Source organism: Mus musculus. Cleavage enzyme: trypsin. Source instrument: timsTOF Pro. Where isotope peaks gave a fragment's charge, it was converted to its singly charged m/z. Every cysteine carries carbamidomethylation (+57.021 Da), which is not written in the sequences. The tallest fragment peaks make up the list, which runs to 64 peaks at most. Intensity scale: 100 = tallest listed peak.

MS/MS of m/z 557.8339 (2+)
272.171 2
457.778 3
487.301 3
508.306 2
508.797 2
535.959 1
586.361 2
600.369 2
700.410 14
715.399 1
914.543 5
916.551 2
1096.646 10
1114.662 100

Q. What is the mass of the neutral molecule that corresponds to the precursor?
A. The calculation (m/z − 1.00728) × 2 returns 1113.653 Da.

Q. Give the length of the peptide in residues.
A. Length: 9 residues.

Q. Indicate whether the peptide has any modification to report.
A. Reportable modification: yes; hydroxyisobutyrylation on K3.

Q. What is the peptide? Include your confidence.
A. VTK(+86.04)NVSKPR
Confidence in the match: probable, 90%

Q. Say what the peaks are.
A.
ion	m/z
y2	272.171
y7^2	457.778
y4	487.301
y8^2	508.306
y5	586.361
y6	700.410
b6	715.399
y7	914.543
p	1114.662